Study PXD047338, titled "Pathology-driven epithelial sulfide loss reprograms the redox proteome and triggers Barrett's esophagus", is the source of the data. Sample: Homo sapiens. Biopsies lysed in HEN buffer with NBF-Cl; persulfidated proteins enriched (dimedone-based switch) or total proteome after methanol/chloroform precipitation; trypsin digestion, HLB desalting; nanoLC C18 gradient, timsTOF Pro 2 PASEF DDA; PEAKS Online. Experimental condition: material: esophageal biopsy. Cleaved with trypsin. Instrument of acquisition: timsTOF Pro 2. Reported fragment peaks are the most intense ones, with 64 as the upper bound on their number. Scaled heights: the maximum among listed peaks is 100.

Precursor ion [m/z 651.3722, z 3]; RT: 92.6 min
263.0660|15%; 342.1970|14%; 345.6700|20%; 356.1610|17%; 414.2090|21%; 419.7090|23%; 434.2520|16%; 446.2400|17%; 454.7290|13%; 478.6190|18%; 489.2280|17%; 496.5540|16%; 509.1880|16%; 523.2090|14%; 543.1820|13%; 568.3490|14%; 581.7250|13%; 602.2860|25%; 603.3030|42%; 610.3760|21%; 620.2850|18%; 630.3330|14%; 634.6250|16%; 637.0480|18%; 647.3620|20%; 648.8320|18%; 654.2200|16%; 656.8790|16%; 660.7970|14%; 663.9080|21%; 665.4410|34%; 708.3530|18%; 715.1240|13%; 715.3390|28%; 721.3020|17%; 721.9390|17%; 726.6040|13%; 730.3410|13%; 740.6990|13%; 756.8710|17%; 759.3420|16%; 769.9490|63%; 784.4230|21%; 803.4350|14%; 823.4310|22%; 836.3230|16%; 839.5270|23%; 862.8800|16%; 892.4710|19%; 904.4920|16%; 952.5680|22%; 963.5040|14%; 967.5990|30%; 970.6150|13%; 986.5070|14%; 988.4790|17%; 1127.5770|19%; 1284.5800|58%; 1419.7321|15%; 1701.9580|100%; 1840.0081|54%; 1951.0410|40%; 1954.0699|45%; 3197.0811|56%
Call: IHYPDFLVQIQRPVVK
Chance of being right: 90%
Modifications: none | Calculated monoisotopic mass: 1951.1044 Da | Precursor mass error: -4.9 ppm | Backbone bonds with an ion: 5 of 15 | From protein: Prominin-2 (PROM2, Q8N271) | Protein's organism: Homo sapiens
Labelled peaks:
414.21	b3
663.91	y11²⁺
769.95	y13²⁺
839.53	y7
967.60	y8
1701.96	y14